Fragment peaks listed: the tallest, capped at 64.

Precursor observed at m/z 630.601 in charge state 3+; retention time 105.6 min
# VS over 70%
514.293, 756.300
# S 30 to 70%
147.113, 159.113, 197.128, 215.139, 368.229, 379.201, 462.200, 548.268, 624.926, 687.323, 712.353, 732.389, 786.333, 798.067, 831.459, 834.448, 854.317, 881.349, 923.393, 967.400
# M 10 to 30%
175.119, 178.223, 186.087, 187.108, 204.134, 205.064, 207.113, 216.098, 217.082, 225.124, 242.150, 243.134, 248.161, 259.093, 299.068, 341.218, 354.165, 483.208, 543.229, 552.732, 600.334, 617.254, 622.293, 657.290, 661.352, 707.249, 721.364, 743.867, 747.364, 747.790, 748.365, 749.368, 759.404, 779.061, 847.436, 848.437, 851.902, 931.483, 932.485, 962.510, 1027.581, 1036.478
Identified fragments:
- y(1) +K, 147.113
- y(2) +T, 248.161
- y(3) +M, 379.201
- y(5) +YD, 657.290
- y(6) +E, 786.333
- y(7) +H, 923.393
- y(7)++, 462.200
- y(8) +L, 1036.478
- y(14)++, 881.349
- b(6), 707.249
- b(7) +F, 854.317
- b(8) +L, 967.400
- b(9)++ +H, 552.732
- b(10)++ +E, 617.254
- b(12)++ +YD, 756.300
- b(12)-NH3++, 747.790
- prec-NH3+++, 624.926
Peptide call: KGDQC[Methylthio]EFLHEYDMTK
Estimated probability: 99%
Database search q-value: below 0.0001
Protein: Cleavage and polyadenylation specificity factor subunit 4 (Cpsf4, Q8BQZ5)
Position in protein: 78-92
Precursor neutral mass: 1888.781 Da
Order not shown by the fragments: G2-E6, Y11-D12

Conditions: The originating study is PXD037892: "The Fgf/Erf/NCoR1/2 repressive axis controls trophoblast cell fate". In terms of species, the sample is from Mus musculus. Conditions of this sample: strain: TSGFP trophoblast stem cell line; material: trophoblast stem cells; genotype: Tbl1x-3xFlag overexpression; treatment: PD0325901; dose: 3 µM; extract: anti-FLAG co-immunoprecipitation of nuclear extract, on-bead digest; method: Orbitrap Fusion Lumos. Enzyme used for proteolysis: trypsin. Precursors were fragmented using HCD.